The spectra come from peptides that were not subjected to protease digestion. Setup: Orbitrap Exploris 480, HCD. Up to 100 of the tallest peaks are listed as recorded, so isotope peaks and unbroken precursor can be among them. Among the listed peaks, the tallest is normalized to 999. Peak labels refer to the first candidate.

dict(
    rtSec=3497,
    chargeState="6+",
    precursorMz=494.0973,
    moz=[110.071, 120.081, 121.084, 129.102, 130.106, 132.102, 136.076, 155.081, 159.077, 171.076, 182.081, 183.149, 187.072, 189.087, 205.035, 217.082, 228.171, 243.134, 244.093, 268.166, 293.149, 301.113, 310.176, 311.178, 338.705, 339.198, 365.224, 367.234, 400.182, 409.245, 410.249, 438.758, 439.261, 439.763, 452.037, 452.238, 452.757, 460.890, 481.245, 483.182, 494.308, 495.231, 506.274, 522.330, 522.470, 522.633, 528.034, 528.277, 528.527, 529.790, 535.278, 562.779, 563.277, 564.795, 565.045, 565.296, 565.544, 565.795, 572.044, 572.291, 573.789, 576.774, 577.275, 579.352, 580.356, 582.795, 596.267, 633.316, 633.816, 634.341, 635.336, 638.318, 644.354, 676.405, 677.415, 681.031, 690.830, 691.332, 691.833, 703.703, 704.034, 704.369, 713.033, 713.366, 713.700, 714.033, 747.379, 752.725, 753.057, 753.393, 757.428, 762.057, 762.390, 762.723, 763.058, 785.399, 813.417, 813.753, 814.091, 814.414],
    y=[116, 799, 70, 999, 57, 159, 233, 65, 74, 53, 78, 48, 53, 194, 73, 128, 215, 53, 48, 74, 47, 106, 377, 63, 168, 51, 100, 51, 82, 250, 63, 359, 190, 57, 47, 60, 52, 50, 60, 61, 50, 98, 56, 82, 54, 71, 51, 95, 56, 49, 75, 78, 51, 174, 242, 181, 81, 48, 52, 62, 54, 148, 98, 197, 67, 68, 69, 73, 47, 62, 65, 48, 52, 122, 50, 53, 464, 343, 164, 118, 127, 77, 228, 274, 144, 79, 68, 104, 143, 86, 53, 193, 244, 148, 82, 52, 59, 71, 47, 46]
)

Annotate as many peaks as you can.
immonium H = 110.071, immonium F = 120.081, immonium F M+1 = 121.084, immonium Y = 136.076, PG internal = 155.081, y1 = 182.081, a2 = 189.087, b2 = 217.082, VK internal = 228.171, PGL internal = 268.166, y2-NH3 = 293.149, y2 = 310.176, y2 M+1 = 311.178, y6++ = 338.705, PGLV internal = 367.234, y3 = 409.245, y3 M+1 = 410.249, b11+++ = 460.890, b4 = 483.182, y4 = 522.330, b9++ = 576.774, b9++ M+1 = 577.275, y5 = 579.352, y5 M+1 = 580.356, b5 = 596.267, b10++ = 633.316, b10++ M+1 = 633.816, y6 = 676.405, y6 M+1 = 677.415, b11++ = 690.830, b11++ M+1 = 691.332, b11++ M+2 = 691.833, b17+++ = 713.033, b17+++ M+1 = 713.366, b17+++ M+2 = 713.700, b17+++ M+3 = 714.033, b12++ = 747.379, b18+++ = 762.057, b18+++ M+1 = 762.390, b18+++ M+2 = 762.723, b18+++ M+3 = 763.058, b20+++ = 813.417, b20+++ M+1 = 813.753, b20+++ M+2 = 814.091

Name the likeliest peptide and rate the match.
SEEHLKQHYIDLKDRPFFPGLVKY (prob. 99%)

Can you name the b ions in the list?
b2, b4, b5, b9, b10, b11, b12, b17, b18 and b20.

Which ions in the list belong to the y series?
y1, y2, y3, y4, y5 and y6.

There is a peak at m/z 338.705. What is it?
That's y6++ at m/z 338.705, in other words the last 6 residues (PGLVKY), charge 2+.

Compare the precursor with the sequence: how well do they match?
From the calculated m/z, 494.0971, an error of +0.3 ppm follows.